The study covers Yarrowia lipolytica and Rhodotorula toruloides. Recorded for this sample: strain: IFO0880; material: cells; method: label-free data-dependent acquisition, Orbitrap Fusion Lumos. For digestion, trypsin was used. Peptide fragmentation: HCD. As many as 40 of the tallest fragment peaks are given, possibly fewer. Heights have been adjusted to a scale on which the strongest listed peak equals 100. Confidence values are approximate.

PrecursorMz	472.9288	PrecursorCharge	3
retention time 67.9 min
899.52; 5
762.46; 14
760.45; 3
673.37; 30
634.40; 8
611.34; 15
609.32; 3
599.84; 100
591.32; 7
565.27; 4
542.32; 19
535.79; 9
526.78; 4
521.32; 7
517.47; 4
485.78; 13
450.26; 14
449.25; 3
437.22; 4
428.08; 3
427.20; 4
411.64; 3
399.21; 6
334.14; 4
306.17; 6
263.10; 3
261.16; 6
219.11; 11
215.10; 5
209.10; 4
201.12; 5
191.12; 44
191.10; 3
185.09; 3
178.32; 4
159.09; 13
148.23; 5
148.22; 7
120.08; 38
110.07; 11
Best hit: AFDLAHQLAFRK
Match probability: 0.99
Modifications: none
Calculated monoisotopic mass: 1415.7674 Da
Mass error: -2.0 ppm
Peptide ends: one end was not made by the enzyme
Order not shown by the fragments: A9-K12
Annotated peaks: immonium H (110.07), immonium F (120.08), a2+ (191.12), int. AH (209.10), b2+ (219.11), int. FD (263.10), b3+ (334.14), int. DLAH (437.22), y11+++ (449.25), y7++ (450.26), y8++ (485.78), y4+ (521.32), y9++ (542.32), y10-NH3++ (591.32), y10++ (599.84), y5+ (634.40), y11++ (673.37), y6+ (762.46), y7+ (899.52)